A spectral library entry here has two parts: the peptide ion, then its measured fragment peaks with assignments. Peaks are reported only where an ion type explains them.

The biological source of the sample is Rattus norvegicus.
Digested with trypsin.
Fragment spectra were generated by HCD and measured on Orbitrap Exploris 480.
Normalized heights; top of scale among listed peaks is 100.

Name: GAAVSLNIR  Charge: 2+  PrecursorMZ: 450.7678
129.066 26 b2
143.118 18 int AV-CO
158.093 1 y1-NH3
171.113 6 int AV
175.119 15 y1
187.109 2 int VS
200.103 42 b3
228.135 1 int LN
258.146 1 int AVS
271.177 10 y2-NH3
288.201 1 y2
299.170 3 b4
315.166 1 int SLN
351.220 2 y6 2+
377.733 1 y7-H2O 2+
385.220 2 y3-NH3
402.245 7 y3
441.759 3 precursor-H2O 2+
515.330 13 y4
584.352 2 y5-H2O
585.340 2 y5-NH3
602.362 100 y5
683.421 1 y6-H2O
701.430 30 y6
772.467 19 y7
Certainty: 99%

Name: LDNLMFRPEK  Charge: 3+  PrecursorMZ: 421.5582
120.081 48 imm(F)
129.102 58 y1-H2O
130.066 10 y2-NH3 2+
130.086 29 y1-NH3
147.113 53 y1
200.140 34 int NL-CO
201.123 40 a2
202.082 8 int DN-CO
227.102 9 int PE
228.135 11 int NL
229.118 22 b2
230.077 77 int DN
258.144 14 y2-H2O
343.160 24 b3
373.209 17 y3
404.213 14 y6 2+
460.753 16 y7 2+
517.778 19 y8 2+
529.309 17 y4
566.778 15 y9-NH3 2+
575.289 43 y9 2+
676.378 78 y5
807.417 100 y6
920.501 23 y7
Certainty: 99%

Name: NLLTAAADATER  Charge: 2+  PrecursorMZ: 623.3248
175.119 19 y1
187.144 6 int LT-CO
197.128 5 int LT-H2O
200.139 82 a2
215.139 9 int LT
228.134 56 b2
315.165 5 int TAAA
341.218 29 b3
424.256 5 b4-H2O
442.266 5 b4
476.245 18 y4
500.756 4 y10-H2O 2+
591.271 10 y5
614.326 4 precursor-H2O 2+
662.310 24 y6
733.346 36 y7
804.384 42 y8
905.432 100 y9
1018.517 55 y10
Certainty: 99%

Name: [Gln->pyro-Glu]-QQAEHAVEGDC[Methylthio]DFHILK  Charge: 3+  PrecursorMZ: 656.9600
110.071 91 imm(H)
120.081 43 imm(F)
129.102 34 y1-H2O
130.086 33 y1-NH3
147.113 64 y1
212.103 21 a2
240.098 56 b2
260.197 36 y2
311.135 24 b3
329.208 24 y5 2+
338.147 12 int AEH
373.280 27 y3
386.722 12 y6 2+
398.218 14 int FHI
437.218 11 int EHAV
461.220 35 y7 2+
510.340 31 y4
518.736 14 y8 2+
547.245 20 y9 2+
577.238 53 b5
602.761 18 y10-H2O 2+
648.273 98 b6
650.958 11 precursor-H2O 3+
651.286 16 precursor-NH3 3+
730.323 11 b7-NH3
747.342 100 b7
765.344 18 y13 2+
772.436 37 y6
798.796 40 b14 2+
855.334 15 b15 2+
865.390 11 y15 2+
876.386 40 b8
921.432 44 y7
933.408 14 b9
1036.459 18 y8
1048.433 51 b10
1093.480 52 y9
1204.513 11 y10-H2O
1222.524 29 y10
1312.457 24 b12
1459.533 31 b13
Certainty: 99%

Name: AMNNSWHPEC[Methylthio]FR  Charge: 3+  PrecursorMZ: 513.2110
110.071 60 imm(H)
120.081 47 imm(F)
159.092 10 imm(W)
175.090 66 a2
175.118 15 y1
203.085 12 b2
298.115 6 int NNS-H2O
316.126 9 int NNS
349.143 8 y5 2+
364.162 13 int HPE
417.673 16 y6 2+
471.188 5 y3
554.230 9 y8 2+
600.230 5 y4
611.255 16 y9 2+
659.758 18 y10-NH3 2+
668.269 38 y10 2+
697.278 100 y5
725.285 5 y11-NH3 2+
733.794 5 y11 2+
834.338 31 y6
1020.420 8 y7
1107.446 6 y8
Certainty: 99%